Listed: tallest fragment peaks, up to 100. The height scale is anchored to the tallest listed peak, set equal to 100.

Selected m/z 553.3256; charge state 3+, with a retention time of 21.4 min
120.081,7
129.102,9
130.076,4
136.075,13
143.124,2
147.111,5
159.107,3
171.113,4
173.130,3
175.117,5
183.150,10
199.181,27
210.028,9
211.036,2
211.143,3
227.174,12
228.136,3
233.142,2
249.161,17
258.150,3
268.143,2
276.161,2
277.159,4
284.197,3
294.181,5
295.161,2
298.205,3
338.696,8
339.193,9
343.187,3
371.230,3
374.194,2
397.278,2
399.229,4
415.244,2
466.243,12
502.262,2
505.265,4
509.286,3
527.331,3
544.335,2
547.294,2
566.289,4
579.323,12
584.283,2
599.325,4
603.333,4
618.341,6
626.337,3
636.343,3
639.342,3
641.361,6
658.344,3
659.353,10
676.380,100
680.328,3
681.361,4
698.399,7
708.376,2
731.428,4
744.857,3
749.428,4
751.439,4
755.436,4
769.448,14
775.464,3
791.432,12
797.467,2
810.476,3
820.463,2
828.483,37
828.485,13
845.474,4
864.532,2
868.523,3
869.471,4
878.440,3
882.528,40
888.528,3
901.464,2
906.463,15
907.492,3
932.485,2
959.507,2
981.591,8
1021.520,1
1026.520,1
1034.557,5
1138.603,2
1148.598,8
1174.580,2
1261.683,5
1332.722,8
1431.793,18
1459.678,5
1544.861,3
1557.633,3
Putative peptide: IIVAINKDPEASIFK [near certain, 99%]
Monoisotopic mass: 1656.9451 Da
Matched intensity: 38%
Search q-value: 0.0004
Measured neutral mass: 1656.955 Da
Labelled peaks: 120.081 [imm F], 129.102 [y1-H2O], 147.111 [y1], 199.181 [a2], 227.174 [b2], 277.159 [y2-NH3], 284.197 [IVA internal], 294.181 [y2], 397.278 [b4], 566.289 [y10-NH3^2+], 658.344 [y12-NH3^2+], 676.380 [y6-H2O], 791.432 [y7], 906.463 [y8], 1034.557 [y9], 1148.598 [y10], 1261.683 [y11], 1332.722 [y12], 1431.793 [y13], 1544.861 [y14]

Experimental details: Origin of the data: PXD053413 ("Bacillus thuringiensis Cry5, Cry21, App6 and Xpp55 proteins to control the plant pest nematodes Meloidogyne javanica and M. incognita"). This one is from Bacillus thuringiensis. The digestion used trypsin. What were the spectra measured on? TripleTOF 6600.